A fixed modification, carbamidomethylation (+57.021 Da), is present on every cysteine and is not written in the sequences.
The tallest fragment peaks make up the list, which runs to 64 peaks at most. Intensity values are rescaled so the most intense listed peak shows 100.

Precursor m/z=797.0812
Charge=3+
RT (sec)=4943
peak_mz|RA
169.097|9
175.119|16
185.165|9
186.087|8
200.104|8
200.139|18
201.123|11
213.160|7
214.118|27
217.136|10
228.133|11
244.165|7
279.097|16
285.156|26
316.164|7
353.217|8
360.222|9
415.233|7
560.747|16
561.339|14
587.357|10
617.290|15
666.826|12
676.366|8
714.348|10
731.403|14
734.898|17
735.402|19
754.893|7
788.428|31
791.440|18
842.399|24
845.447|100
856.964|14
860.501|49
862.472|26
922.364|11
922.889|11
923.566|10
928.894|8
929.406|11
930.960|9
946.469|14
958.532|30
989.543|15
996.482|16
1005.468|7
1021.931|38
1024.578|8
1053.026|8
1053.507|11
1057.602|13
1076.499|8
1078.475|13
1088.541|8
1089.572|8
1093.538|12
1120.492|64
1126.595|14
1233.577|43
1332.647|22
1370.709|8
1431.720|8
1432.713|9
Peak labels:
200.139  y2-H2O+
201.123  y2-NH3+
214.118  int(AAA)
228.133  int(LGG)
285.156  int(LGGG)
360.222  y4+
587.357  y7+
617.290  int(PIDQY)
714.348  b6+
731.403  y9+
788.428  y10+
842.399  b7+
845.447  y11+
958.532  y12+
1005.468  b8+
1057.602  y13+
1089.572  y22-NH3++
1120.492  b9+
1233.577  b10+
1332.647  b11+
1431.720  b12+
1432.713  b12+ iso1
Candidates:
1. PPIDQYQYDLVVLGGGSGGLAAAK [almost certain, 99%]
Modified residues: none; Formula: C108H169N27O34; Calculated monoisotopic mass: 2388.2325 Da; Precursor error: -4.5 ppm; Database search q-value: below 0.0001; Protein: thioredoxin-disulfide reductase (NADPH) (A0A7M7GDC0); Residues: 2-25; Residues the ladder does not order: P1-Y6, G16-S17, G18-L20, A21-K24

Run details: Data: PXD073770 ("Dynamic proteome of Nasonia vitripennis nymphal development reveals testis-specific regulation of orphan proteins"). Sample from Nasonia vitripennis. Digestion enzyme: trypsin. Data acquired on Q Exactive HF.